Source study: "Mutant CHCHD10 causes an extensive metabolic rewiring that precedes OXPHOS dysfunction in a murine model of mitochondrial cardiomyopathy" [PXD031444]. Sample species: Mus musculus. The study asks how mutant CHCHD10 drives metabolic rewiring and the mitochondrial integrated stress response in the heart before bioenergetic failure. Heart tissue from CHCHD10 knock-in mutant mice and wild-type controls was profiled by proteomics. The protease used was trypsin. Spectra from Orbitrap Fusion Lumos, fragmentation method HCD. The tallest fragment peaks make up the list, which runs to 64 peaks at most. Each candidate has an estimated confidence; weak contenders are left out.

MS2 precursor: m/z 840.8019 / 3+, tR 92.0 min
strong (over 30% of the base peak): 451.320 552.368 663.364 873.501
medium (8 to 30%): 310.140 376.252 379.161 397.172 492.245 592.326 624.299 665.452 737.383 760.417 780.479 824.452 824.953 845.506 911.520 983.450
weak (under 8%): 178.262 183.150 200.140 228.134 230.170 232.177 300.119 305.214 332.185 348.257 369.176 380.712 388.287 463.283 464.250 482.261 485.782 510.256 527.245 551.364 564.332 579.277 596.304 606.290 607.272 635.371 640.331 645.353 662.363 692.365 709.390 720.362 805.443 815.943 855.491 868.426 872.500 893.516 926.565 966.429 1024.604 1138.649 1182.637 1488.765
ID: [TMTpro]-ASEAPLPPDSLNIMDITK[TMTpro]
Estimated confidence: 0.99
Runners-up: nothing close
Formula: C99[13C]14H188N22[15N]4O35S
Calculated mass: 2519.3802 Da
Precursor error: +1.4 ppm
Explained intensity: 80%
Bond coverage: 14 of 17
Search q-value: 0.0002
Precursor neutral mass: 2519.384 Da
Matched peaks:
y1 451.320
y2 552.368
y3 665.452
y4 780.479
y5 911.520
y6 1024.604
y7 1138.649
y12++ 824.452
b1 376.252
b2 463.283
b3 592.326
b4 663.364
b5 760.417
b6 873.501
b9 1182.637
y5-H2O 893.516
y12-NH3++ 815.943
b4-H2O 645.353
b6-H2O 855.491
a1 348.257
a3 564.332
a4 635.371
a6 845.506
internal-LN-CO 200.140
internal-LN 228.134
internal-PDS 300.119
internal-PPD 310.140
internal-PPDS 397.172
internal-PPDSL 510.256
internal-PDSLN 527.245
internal-PPDSLN 624.299
internal-PDSLNI 640.331
intact tag 305.214
y12++ iso1 824.953